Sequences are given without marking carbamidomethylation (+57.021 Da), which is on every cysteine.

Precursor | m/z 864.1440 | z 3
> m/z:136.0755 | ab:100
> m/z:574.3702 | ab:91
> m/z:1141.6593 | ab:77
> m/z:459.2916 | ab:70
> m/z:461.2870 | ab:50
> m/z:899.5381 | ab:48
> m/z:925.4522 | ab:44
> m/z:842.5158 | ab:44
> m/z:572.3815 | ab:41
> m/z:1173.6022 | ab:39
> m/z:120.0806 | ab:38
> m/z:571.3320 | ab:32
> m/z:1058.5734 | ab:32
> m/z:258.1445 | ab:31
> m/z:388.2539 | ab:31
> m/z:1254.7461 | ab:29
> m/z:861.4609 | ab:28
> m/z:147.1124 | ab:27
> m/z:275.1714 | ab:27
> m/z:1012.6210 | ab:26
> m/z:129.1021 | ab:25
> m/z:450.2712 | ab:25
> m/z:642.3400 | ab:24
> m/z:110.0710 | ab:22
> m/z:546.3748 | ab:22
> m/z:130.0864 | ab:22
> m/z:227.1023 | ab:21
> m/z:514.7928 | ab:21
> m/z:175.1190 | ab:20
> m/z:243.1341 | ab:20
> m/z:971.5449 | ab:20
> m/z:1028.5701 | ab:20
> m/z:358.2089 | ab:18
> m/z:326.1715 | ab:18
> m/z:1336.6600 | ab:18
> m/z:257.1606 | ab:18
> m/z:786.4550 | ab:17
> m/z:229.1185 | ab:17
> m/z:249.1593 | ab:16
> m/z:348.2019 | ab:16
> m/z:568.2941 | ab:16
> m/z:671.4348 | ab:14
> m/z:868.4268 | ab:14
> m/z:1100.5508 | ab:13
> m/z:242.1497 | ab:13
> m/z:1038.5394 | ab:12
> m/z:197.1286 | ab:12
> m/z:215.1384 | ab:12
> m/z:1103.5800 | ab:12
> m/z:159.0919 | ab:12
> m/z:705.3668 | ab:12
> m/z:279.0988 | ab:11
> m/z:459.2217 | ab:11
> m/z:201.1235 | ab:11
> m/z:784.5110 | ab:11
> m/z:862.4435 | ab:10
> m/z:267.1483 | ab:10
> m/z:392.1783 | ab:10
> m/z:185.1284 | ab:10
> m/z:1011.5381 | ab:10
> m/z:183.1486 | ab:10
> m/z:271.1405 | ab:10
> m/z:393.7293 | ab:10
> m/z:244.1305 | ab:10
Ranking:
1. LPLHIPLDIELYDSEGNVIALQK	near certain, 99%
PTMs: none | Formula: C119H192N28O36 | Precursor mass error: +1.8 ppm | Share of listed intensity explained: 74% | Cleavages seen: 17 of 22 | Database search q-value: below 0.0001 | Measured neutral mass: 2589.410 Da
What each peak is: immonium Y (136.0755), b5 (574.3702), b10 (1141.6593), y4 (459.2916), b4 (461.2870), b8 (899.5381), y8 (842.5158), y5 (572.3815), y11 (1173.6022), b10^2+ (571.3320), y10 (1058.5734), y2-NH3 (258.1445), y3 (388.2539), b11 (1254.7461), y1 (147.1124), y2 (275.1714), b9 (1012.6210), y1-H2O (129.1021), b8^2+ (450.2712), immonium H (110.0710), a5 (546.3748), y1-NH3 (130.0864), int IE (243.1341), y9 (971.5449), int PLD (326.1715), y12 (1336.6600), y2-H2O (257.1606), int LD (229.1185), int PLH (348.2019), int PLDIE (568.2941), b6 (671.4348), int LQ (242.1497), int IE-CO (215.1384), int YD (279.0988), int LD-CO (201.1235), b7 (784.5110), int LYD (392.1783), int IA (185.1284), a2 (183.1486), int GNV (271.1405)

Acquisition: The proteins were cleaved with trypsin. Fragmentation by HCD; spectra measured on Q Exactive.